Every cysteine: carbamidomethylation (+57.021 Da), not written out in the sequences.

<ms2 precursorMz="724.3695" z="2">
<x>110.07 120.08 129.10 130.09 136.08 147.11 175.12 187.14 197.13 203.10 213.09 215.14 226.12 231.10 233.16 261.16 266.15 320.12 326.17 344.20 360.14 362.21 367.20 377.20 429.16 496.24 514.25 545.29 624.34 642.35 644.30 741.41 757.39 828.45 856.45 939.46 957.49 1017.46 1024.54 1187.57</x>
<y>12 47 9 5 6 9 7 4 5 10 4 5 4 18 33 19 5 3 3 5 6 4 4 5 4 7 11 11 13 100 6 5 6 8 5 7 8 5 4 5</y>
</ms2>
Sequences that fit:
1. FLTEESVPPATEK	secure
Elemental formula: C65H102N14O23
Calculated mass: 1446.7242 Da
Observed mass: 1446.724 Da
Order taken from the database: F1-L2, P9-A10, T11-E12
Peak identities: y6 (642.35); imm. F (120.08); a2 (233.16); b2 (261.16); internal TE (231.10); y6-18 (624.34); y5 (545.29); internal TE-28 (203.10); y1-18 (129.10); y1 (147.11); y9 (957.49); y8 (828.45); internal PPATE (496.24); internal TEE (360.14); y7 (741.41); y3 (377.20); internal PPA (266.15); internal VP (197.13); b3-18 (344.20); internal LT (215.14); y11 (1187.57); y1-17 (130.09); internal TE-18 (213.09); b3 (362.21); internal PPAT (367.20); internal LT-28 (187.14)

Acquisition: The study covers Spodoptera frugiperda and Trichoplusia ni. Recorded for this sample: strain: Sf21; material: cells; extract: tryptic peptides, high pH reversed-phase prefractionated; method: MaxQuant Andromeda peak list, HCD FTMS. Proteins were subjected to digestion with trypsin. The peak lists were processed by MaxQuant, which moves fragments of known charge to their 1+ m/z.